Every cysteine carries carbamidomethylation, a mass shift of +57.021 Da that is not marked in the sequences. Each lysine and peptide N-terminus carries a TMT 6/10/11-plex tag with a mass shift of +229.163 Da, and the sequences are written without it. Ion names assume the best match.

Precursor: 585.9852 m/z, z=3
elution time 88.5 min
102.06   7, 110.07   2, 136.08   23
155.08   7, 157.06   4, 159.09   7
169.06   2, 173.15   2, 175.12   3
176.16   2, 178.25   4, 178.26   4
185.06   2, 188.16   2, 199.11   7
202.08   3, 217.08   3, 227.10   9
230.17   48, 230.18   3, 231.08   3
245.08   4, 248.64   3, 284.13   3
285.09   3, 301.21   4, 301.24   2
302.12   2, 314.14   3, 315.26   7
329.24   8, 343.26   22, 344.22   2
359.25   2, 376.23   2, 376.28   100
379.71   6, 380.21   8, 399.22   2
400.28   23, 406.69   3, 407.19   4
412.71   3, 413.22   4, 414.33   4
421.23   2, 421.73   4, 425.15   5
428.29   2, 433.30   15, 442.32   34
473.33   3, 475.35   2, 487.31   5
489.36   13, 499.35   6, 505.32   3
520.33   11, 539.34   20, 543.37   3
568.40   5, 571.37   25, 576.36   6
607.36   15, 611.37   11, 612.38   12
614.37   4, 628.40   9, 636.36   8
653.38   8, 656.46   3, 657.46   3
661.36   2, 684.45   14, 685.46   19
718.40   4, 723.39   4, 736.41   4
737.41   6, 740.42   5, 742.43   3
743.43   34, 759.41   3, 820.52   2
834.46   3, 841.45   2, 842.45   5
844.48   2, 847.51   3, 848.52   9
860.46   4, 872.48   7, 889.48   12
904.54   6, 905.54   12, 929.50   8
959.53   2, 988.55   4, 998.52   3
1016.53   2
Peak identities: 376.28 y1, 539.34 y2, 653.38 y3, 740.42 y4, 343.26 b1, 442.32 b2, 628.40 b3, 743.43 b4, 872.48 b5, 929.50 b6, 1016.53 b7, 359.25 y1-NH3, 636.36 y3-NH3, 723.39 y4-NH3, 998.52 b7-H2O, 315.26 a1, 414.33 a2, 844.48 a5, 102.06 imm(E), 136.08 imm(Y), 159.09 imm(W), 230.17 intact tag
Sequence: LVWDEGSSNYK (near certain, 99%)
Modifications: only the fixed ones | Molecular formula: C74[13C]8H124N16[15N]2O24 | Calculated mass: 1754.9245 Da | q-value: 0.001 | Protein match: Glycoside hydrolase family 18 (Dhaf_4489, B8FWJ2) | Location: 392-402 | Observed mass: 1754.934 Da | Order not shown by the fragments: none

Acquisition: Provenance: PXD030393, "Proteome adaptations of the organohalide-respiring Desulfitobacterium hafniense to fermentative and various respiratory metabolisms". Sample organism: Desulfitobacterium hafniense DCB-2. Conditions of this sample: strain: DCB-2; material: cells; extract: OFF-Gel peptide fraction; fraction: 02. Proteins were proteolysed with trypsin. The mass spectrometer used was Orbitrap Fusion Lumos, with HCD as the fragmentation method.